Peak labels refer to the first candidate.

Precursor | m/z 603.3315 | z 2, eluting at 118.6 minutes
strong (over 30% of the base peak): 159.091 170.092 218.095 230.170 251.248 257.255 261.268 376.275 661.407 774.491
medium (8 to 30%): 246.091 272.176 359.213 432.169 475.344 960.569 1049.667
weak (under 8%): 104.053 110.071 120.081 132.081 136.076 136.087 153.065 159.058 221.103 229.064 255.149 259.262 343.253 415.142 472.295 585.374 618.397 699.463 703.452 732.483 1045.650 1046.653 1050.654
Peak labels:
  376.275 y1 +K(+229.16)
  475.344 y2 +V
  661.407 y4 +GE
  774.491 y5 +L
  960.569 y6 +W
  246.091 b2 +NM
  432.169 b3 +W
  229.064 b2-NH3
  415.142 b3-NH3
  218.095 a2
  104.053 M immonium
  159.091 W immonium
  230.170 cleaved tag
Sequences that fit:
1) NMWLGEVK(+229.16) (99%)
Modified residues: a TMT 6/10/11-plex tag on K8 | Theoretical neutral mass: 1204.6477 Da | Share of listed intensity explained: 53% | Bonds covered: 5 of 7 | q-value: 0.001 | Source protein: Aspartate aminotransferase (MGAL_10B071831, A0A8B6G9A0) | Protein positions: 336-343 | Taxon: Mytilus galloprovincialis | Observed mass: 1204.648 Da | Stretches of unproven order: N1-M2, G5-E6

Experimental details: Sample organism: Mytilus galloprovincialis. Conditions of this sample: run type: fraction series; material: gills; mixed conditions: control, solvent control (acetone) and TDCPP 10 µg/L at 7 and 28 days; extract: high pH reversed-phase peptide fraction; fraction: fraction 4. Enzyme used for proteolysis: trypsin. Measurements were performed with LTQ Orbitrap Elite as the instrument.